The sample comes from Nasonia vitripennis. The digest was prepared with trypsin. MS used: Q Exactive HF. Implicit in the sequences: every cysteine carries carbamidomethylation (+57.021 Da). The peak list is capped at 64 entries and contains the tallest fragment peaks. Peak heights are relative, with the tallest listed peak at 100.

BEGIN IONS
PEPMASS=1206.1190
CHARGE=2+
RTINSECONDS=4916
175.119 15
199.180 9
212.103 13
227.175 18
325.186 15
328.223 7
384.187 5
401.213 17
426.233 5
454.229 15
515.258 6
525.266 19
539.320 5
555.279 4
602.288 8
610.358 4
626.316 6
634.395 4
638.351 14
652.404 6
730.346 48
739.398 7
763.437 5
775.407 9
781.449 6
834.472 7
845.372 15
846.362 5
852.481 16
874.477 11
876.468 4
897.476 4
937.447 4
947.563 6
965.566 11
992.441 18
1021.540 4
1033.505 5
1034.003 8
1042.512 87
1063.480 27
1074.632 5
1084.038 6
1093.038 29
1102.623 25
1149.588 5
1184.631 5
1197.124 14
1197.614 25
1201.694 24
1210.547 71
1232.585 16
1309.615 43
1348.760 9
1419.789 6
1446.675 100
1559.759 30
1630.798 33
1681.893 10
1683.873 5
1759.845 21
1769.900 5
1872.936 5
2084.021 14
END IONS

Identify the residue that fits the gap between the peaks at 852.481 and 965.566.
The residue mass of leucine or isoleucine (L/I) is 113.084, which matches the gap of 113.085.

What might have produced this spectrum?
LLTPNLEAIHVFAFDQSNPER
Probability: 0.99

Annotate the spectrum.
{"y1": 175.119, "a2": 199.180, "int PN": 212.103, "b2": 227.175, "int PNL": 325.186, "b3": 328.223, "y3-NH3": 384.187, "y3": 401.213, "int LTPN": 426.233, "int PNLE": 454.229, "y4": 515.258, "int PNLEA": 525.266, "b5": 539.320, "y5": 602.288, "b6-H2O": 634.395, "int PNLEAI": 638.351, "b6": 652.404, "y6": 730.346, "b7-H2O": 763.437, "b7": 781.449, "b8-H2O": 834.472, "y7": 845.372, "b8": 852.481, "b9-H2O": 947.563, "b9": 965.566, "y8": 992.441, "y18-H2O 2+": 1033.505, "y18-NH3 2+": 1034.003, "y18 2+": 1042.512, "y9": 1063.480, "a10": 1074.632, "y19-H2O 2+": 1084.038, "y19 2+": 1093.038, "b10": 1102.623, "y20 2+": 1149.588, "p-H2O 2+": 1197.124, "p-NH3 2+": 1197.614, "b11": 1201.694, "y10": 1210.547, "y11": 1309.615, "b12": 1348.760, "b13": 1419.789, "y12": 1446.675, "y13": 1559.759, "y14": 1630.798, "b15": 1681.893, "y15": 1759.845, "y16": 1872.936, "y18": 2084.021}

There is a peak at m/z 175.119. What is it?
The signal at m/z 175.119 is annotated y1: the last residue (R), charge 1+.